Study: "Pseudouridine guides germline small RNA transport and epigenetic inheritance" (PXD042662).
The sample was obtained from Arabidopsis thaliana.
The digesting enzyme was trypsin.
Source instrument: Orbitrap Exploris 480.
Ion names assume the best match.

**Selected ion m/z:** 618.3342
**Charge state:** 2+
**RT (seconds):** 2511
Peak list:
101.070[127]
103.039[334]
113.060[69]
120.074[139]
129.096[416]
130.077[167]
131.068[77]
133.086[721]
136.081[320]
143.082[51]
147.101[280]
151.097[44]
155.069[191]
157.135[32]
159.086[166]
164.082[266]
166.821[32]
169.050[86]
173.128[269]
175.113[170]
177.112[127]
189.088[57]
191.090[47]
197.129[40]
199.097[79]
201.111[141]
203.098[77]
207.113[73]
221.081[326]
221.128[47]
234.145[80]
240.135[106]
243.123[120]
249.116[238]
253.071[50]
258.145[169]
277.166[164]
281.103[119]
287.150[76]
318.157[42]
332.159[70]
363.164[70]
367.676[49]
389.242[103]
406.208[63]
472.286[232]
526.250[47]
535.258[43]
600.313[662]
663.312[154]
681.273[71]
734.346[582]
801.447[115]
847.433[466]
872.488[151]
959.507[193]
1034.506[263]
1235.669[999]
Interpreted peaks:
101.070  Q immonium
164.082  b1
258.145  y2-H2O
277.166  b2
332.159  b5++
367.676  b6++
389.242  y3
406.208  b3
535.258  b4
663.312  b5
734.346  b6
847.433  b7
959.507  y8
1235.669  prec
Likeliest peptide: [Delta:H(2)C(2)]-HLEEQALLEK (confidence 0.85); or anything else (confidence 0.15)
Theoretical neutral mass: 1234.6558 Da; Precursor error: -1.5 ppm; Share of listed intensity explained: 33%; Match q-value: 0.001; Precursor neutral mass: 1234.654 Da; Stretches of unproven order: L8-K10